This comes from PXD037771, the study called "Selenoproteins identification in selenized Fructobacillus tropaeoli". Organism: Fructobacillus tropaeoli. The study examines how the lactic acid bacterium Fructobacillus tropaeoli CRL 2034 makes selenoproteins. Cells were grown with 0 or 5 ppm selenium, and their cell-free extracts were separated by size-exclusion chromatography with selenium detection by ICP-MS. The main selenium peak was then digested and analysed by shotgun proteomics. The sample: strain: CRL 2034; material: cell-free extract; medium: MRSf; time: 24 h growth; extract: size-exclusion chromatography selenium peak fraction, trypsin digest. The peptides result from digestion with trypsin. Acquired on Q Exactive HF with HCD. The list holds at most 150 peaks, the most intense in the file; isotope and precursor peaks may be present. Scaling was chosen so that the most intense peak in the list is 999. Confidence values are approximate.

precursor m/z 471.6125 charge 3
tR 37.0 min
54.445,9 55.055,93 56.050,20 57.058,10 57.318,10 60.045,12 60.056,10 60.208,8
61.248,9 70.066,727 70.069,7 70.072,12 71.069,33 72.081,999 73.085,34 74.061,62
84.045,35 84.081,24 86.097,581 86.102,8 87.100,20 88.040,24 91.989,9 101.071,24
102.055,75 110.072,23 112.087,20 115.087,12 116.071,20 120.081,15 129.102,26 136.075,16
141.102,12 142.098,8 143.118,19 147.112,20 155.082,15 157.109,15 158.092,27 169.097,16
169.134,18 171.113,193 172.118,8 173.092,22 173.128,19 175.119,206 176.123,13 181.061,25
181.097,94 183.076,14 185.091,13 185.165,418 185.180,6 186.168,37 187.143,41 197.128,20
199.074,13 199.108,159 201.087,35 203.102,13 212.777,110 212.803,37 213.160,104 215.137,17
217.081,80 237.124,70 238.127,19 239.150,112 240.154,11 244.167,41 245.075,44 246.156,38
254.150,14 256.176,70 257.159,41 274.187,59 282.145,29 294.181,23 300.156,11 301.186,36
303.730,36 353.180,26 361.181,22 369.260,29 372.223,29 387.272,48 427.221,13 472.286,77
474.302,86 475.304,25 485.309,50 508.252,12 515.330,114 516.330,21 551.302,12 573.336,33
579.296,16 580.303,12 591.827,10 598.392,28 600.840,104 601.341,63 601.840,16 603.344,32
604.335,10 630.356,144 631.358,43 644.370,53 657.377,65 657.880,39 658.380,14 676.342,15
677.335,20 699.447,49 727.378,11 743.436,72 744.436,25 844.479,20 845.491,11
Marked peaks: 175.119 -> y(1) +R, 274.187 -> y(2) +V, 387.272 -> y(3) +I, 474.302 -> y(4) +S, 603.344 -> y(5) +E, 551.302 -> y(10)^2, 600.840 -> y(11)^2 +V, 657.377 -> y(12)^2 +L, 213.160 -> b(2) +VL, 157.109 -> y(1)-H2O, 158.092 -> y(1)-NH3, 256.176 -> y(2)-H2O, 257.159 -> y(2)-NH3, 369.260 -> y(3)-H2O, 591.827 -> y(11)-H2O^2, 185.165 -> a(2), 185.091 -> int(PS), 217.081 -> int(ES), 60.045 -> imm. S, 70.066 -> imm. P, 72.081 -> imm. V, 74.061 -> imm. T, 84.045 -> imm. E-H2O, 86.097 -> imm. L/I, 102.055 -> imm. E, 112.087 -> imm. R-NH3, 71.069 -> imm. P 13C, 73.085 -> imm. V 13C, 87.100 -> imm. L/I 13C, 176.123 -> y(1) 13C, 186.168 -> a(2) 13C, 475.304 -> y(4) 13C, 601.341 -> y(11)^2 13C, 601.840 -> y(11)^2 13C2, 657.880 -> y(12)^2 13C, 658.380 -> y(12)^2 13C2
Best hit: VLVRPSGTESIVR, probability 99%
Modifications: none; Molecular formula: C61H109N19O19; Monoisotopic mass: 1411.8147 Da; Error: +0.7 ppm; Share of listed intensity explained: 61%; Bonds covered: 8 of 12; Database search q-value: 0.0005; Source protein: Phosphoglucosamine mutase (glmM, A0A3F3H258); Species: Fructobacillus tropaeoli; Precursor neutral mass: 1411.816 Da
Looks chimeric with: EAVAVLADR [z=2] - 201.087 -> b(2), 300.156 -> b(3), 361.181 -> y(3), 573.336 -> y(5), 644.370 -> y(6), 743.436 -> y(7)